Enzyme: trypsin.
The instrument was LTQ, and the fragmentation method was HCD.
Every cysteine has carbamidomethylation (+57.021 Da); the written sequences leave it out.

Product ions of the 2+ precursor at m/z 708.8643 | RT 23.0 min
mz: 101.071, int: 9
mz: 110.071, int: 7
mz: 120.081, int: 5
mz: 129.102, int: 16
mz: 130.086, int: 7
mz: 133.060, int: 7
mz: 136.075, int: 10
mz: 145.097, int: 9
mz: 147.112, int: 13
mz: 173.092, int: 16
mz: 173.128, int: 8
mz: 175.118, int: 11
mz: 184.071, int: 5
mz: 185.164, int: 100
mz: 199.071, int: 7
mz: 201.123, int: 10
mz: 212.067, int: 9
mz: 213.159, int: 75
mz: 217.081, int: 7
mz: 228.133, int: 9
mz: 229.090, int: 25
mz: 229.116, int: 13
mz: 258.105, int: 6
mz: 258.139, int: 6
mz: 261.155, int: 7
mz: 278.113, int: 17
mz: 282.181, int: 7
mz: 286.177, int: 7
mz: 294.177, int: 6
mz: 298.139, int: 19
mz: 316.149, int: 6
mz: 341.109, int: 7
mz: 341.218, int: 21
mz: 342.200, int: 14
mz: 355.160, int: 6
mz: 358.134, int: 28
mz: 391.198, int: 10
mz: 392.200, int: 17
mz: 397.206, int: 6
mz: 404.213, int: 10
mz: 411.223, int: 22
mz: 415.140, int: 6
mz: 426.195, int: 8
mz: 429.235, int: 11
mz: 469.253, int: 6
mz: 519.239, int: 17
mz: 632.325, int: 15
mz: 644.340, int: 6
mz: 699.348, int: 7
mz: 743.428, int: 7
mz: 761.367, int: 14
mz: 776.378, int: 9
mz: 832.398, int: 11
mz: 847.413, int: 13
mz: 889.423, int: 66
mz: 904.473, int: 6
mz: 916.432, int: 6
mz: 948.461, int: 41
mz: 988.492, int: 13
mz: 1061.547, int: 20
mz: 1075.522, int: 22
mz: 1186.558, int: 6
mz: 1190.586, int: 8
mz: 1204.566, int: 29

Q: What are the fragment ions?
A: 185.164 [a2]; 213.159 [b2]; 889.423 [y8]; 1204.566 [y11]; 411.223 [b4-H2O]; 1075.522 [y10]; 298.139 [internal VES-H2O]; 519.239 [y4]; 129.102 [y1-H2O]; 632.325 [y5]; 342.200 [b3]; 761.367 [y6]; 147.112 [y1]; 229.116 [internal VE]; 988.492 [y9]; 832.398 [y7]; 429.235 [b4]; 201.123 [internal VE-CO]; 404.213 [y3]; 228.133 [internal VGA]; 101.071 [imm(Q)]; 130.086 [y1-NH3]; 199.071 [internal ES-H2O]; 217.081 [internal ES]; 1186.558 [y11-H2O]; 316.149 [internal VES]

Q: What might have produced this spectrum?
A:
1. IVESVGAEIDQEK [high]

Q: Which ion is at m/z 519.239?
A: The peak at m/z 519.239 is assigned to y4, which represents the last 4 residues (DQEK), charge 1+.

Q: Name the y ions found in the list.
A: y1, y3, y4, y5, y6, y7, y8, y9, y10 and y11.

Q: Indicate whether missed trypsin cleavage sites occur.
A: No site was missed.